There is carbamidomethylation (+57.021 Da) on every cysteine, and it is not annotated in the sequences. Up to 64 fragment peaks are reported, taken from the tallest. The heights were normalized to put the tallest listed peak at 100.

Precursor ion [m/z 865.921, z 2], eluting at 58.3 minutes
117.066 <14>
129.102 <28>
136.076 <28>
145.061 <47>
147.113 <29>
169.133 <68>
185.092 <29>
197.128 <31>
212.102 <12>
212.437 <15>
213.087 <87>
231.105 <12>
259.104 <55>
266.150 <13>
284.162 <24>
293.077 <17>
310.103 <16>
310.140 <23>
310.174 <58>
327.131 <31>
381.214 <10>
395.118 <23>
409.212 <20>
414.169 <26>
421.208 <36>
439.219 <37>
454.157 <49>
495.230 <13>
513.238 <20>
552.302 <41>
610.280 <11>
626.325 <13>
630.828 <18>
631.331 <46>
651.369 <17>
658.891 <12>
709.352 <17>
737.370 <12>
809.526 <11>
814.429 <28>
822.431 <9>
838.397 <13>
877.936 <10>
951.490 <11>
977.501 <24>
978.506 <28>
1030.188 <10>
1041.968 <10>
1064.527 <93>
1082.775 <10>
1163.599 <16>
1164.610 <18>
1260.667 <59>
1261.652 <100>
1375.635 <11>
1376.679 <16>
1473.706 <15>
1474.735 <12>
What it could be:
#1 SGNPDPVSYYVIEYK: high, 99%
PTMs: none
Chemical formula: C80H115N17O26
Monoisotopic mass: 1729.8199 Da
Explained intensity: 71%
Neutral mass: 1729.827 Da
Cleavage: one end was not made by the enzyme
Fragment ions: 117.066 (a2), 129.102 (y1-H2O), 136.076 (imm. Y), 145.061 (b2), 147.113 (y1), 169.133 (PV-CO internal), 185.092 (PD-CO internal), 197.128 (PV internal), 212.102 (NP internal), 213.087 (PD internal), 231.105 (a3), 259.104 (b3), 266.150 (PVS-H2O internal), 284.162 (PVS internal), 310.140 (PDP internal), 310.174 (y2), 327.131 (YY internal), 414.169 (SYY internal), 421.208 (y3-H2O), 439.219 (y3), 454.157 (b5-NH3), 513.238 (VSYY internal), 552.302 (y4), 630.828 (y10++), 651.369 (y5), 709.352 (PVSYYV internal), 814.429 (y6), 977.501 (y7), 978.506 (y7 isotope), 1064.527 (y8), 1163.599 (y9), 1164.610 (y9 isotope), 1260.667 (y10)

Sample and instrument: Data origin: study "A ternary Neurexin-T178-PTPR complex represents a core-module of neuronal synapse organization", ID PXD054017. The study covers Mus musculus and Rattus norvegicus. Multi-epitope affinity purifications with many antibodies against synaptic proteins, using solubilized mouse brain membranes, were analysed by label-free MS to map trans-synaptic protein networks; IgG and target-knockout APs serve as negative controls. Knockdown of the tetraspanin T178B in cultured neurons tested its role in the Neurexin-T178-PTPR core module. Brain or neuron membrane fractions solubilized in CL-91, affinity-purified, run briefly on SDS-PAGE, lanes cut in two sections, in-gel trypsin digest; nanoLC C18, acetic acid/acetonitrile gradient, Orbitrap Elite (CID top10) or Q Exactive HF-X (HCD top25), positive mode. Sample conditions: genotype: T178B knockdown (shRNA); treatment: affinity purification with anti-PTPRS; method: Q Exactive HF-X, HCD top25. Proteins were proteolysed with trypsin.